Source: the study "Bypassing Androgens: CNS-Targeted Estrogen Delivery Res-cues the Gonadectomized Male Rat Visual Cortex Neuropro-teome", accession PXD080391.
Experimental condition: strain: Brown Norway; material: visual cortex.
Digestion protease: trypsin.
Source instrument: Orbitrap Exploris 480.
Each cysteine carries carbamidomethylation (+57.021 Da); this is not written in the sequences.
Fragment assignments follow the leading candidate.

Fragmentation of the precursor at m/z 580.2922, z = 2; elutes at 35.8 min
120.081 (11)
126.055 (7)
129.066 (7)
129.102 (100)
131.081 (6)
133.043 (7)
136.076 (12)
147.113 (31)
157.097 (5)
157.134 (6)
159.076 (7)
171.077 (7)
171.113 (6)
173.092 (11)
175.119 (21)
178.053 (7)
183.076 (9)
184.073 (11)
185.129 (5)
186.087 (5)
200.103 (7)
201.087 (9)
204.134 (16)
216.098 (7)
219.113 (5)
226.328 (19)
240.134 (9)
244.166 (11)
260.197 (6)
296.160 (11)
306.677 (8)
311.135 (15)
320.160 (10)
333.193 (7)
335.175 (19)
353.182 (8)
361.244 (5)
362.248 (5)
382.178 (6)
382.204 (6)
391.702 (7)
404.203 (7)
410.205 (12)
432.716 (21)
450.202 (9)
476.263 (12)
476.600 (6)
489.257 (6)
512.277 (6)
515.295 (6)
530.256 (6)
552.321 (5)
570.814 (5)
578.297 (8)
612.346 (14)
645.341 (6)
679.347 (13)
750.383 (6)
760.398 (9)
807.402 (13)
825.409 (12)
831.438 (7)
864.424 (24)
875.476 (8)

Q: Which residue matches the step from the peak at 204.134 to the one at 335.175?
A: Gap 131.041: methionine (M), residue mass 131.040.

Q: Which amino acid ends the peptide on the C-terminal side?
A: The residue is lysine (K).

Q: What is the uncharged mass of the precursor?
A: Subtract 1.00728 from the m/z and multiply the result by 2: 1158.570 Da.

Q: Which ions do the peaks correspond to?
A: 147.11 is y1 +K, 204.13 is y2 +G, 335.18 is y3 +M, 450.20 is y4 +D, 578.30 is y5 +K, 679.35 is y6 +T, 750.38 is y7 +A, 807.40 is y8 +G, 404.20 is y8++, 864.42 is y9 +G, 432.72 is y9++, 489.26 is y10++ +L, 183.08 is b2 +(-17.03)-QA, 296.16 is b3 +L, 353.18 is b4 +G, 410.21 is b5 +G, 825.41 is b9, 129.10 is y1-H2O, 186.09 is int GGA

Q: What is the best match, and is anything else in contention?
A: (-17.03)-QALGGATKDMGK
Estimated probability: 0.99
Lower-ranked matches: n/a

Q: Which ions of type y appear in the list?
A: y1, y2, y3, y4, y5, y6, y7, y8, y9 and y10.

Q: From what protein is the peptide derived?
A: Complexin-1 (Cplx1, P63041), residues 7 to 18; the same sequence is also encoded elsewhere (other genes: 1).